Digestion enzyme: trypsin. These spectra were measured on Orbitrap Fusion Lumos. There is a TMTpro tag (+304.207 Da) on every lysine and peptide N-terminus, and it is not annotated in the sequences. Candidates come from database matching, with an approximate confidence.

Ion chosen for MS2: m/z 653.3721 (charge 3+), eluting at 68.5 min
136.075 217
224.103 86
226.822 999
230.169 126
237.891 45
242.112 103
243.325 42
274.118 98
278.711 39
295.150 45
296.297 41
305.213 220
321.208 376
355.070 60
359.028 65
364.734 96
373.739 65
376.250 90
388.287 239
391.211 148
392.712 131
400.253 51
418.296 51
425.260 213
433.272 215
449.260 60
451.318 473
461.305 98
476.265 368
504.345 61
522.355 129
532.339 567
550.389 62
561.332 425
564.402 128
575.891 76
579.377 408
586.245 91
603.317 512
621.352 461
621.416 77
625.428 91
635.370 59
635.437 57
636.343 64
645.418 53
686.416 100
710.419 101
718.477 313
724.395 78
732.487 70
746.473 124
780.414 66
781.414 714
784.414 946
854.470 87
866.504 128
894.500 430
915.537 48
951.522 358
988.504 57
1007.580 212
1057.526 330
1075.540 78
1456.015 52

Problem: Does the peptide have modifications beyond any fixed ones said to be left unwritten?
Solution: Negative.

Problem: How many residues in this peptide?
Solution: 14 amino acid residues.

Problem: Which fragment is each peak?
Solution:
136.075  imm(Y)
224.103  int. PGS-H2O
242.112  int. PGS
305.213  whole tag
376.250  b1
433.272  b2
451.318  y1
476.265  y7++
504.345  y2-H2O
522.355  y2
561.332  b3
579.377  y3
710.419  y4
724.395  b4
781.414  b5
854.470  y6
866.504  a6
894.500  b6
951.522  y7
1007.580  b7

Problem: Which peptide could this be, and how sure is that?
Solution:
  AGQYGIIPGSMGAK (0.99)

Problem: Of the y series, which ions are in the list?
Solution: y1, y2, y3, y4, y6 and y7.